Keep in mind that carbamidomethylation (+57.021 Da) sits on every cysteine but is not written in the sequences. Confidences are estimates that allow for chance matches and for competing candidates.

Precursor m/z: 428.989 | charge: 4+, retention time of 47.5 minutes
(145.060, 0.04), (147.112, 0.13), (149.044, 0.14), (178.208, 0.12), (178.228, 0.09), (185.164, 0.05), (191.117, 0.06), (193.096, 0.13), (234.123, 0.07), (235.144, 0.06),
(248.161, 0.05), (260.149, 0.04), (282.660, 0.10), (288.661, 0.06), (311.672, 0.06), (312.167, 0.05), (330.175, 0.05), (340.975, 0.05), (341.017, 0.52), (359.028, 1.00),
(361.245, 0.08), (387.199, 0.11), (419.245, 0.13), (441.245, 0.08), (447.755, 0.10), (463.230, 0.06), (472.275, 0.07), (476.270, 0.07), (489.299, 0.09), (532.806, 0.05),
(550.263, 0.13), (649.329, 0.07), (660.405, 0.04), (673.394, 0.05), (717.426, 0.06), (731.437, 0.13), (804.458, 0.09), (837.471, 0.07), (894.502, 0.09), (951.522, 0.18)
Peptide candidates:
1) SGK[GG]YVLGYK[GG]QTLK - 90%
Mods: a diglycine remnant of ubiquitin on K3 and a diglycine remnant of ubiquitin on K9; Molecular formula: C77H125N21O23; Intensity explained: 32%; Protein: Large ribosomal subunit protein eL30 (RPL30, P62888); Position in protein: 24-36; Observed mass: 1711.927 Da; Order not shown by the fragments: S1-G2, T11-L12
Labelled peaks:
(145.060, 0.04) [b2+], (147.112, 0.13) [y1+], (149.044, 0.14) [unknown], (178.208, 0.12) [unknown], (178.228, 0.09) [unknown], (185.164, 0.05) [unknown], (191.117, 0.06) [unknown], (193.096, 0.13) [unknown], (234.123, 0.07) [unknown], (235.144, 0.06) [unknown],
(248.161, 0.05) [unknown], (260.149, 0.04) [unknown], (282.660, 0.10) [unknown], (288.661, 0.06) [unknown], (311.672, 0.06) [unknown], (312.167, 0.05) [unknown], (330.175, 0.05) [unknown], (340.975, 0.05) [unknown], (341.017, 0.52) [unknown], (359.028, 1.00) [unknown],
(361.245, 0.08) [y3+], (387.199, 0.11) [b3+], (419.245, 0.13) [unknown], (441.245, 0.08) [unknown], (447.755, 0.10) [y6++], (463.230, 0.06) [internal-GK[GG]Y], (472.275, 0.07) [y4-NH3+], (476.270, 0.07) [y7++], (489.299, 0.09) [y4+], (532.806, 0.05) [y8++],
(550.263, 0.13) [b4+], (649.329, 0.07) [b5+], (660.405, 0.04) [unknown], (673.394, 0.05) [unknown], (717.426, 0.06) [unknown], (731.437, 0.13) [y5+], (804.458, 0.09) [y12-H2O++], (837.471, 0.07) [unknown], (894.502, 0.09) [y6+], (951.522, 0.18) [y7+]

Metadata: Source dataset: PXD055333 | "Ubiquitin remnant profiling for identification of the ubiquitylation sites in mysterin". Derived from Homo sapiens. Recorded for this sample: strain: HEK293T; material: cells; genotype: mysterin RING finger and RZ finger mutant (H4014N/H4509A) overexpression; extract: K-ε-GG ubiquitin remnant peptide enrichment. The protease here was trypsin. Fragmentation by HCD; spectra measured on Orbitrap Fusion Lumos.